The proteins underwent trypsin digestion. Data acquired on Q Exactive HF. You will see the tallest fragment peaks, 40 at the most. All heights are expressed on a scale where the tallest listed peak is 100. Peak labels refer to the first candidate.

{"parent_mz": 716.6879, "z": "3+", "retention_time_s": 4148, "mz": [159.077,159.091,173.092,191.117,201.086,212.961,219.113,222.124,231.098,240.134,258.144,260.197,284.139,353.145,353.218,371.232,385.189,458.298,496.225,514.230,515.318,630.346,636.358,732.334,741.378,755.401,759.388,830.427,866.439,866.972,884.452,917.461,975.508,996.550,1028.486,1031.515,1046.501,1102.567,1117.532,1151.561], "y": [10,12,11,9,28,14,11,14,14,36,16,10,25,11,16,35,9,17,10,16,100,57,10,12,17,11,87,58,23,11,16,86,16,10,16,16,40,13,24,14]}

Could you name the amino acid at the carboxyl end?
K, that is, lysine.

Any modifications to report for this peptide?
Nope.

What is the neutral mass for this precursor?
Using (m/z − 1.00728) × 3, the mass is 2147.042 Da.

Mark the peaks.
{"y2 +IK": 260.197, "y4 +PT": 458.298, "y5 +G": 515.318, "y6 +D": 630.346, "y7 +E": 759.388, "y8 +A": 830.427, "y9 +S": 917.461, "y10 +E": 1046.501, "y11 +A": 1117.532, "b2 +EK": 258.144, "b3 +L": 371.232, "b6 +PWT": 755.401, "b7 +E": 884.452, "b8 +F": 1031.515, "b9 +A": 1102.567, "y7-18": 741.378, "y10-18": 1028.486, "b2-18": 240.134, "b3-18": 353.218, "b5-18": 636.358, "b7-18": 866.439, "int(SA)": 159.077, "int(AE-28)": 173.092, "int(FA-28)": 191.117, "int(AE)": 201.086, "int(FA)": 219.113, "int(TE)": 231.098, "int(PW)": 284.139, "int(PWT)": 385.189, "int(PWTE)": 514.230, "int(PWTEFA)": 732.334, "imm W": 159.091}

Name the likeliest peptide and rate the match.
{"EKLPWTEFAESAEDGPTIK": "99%"}

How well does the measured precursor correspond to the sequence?
From the calculated m/z, 716.6880, an error of -0.2 ppm follows.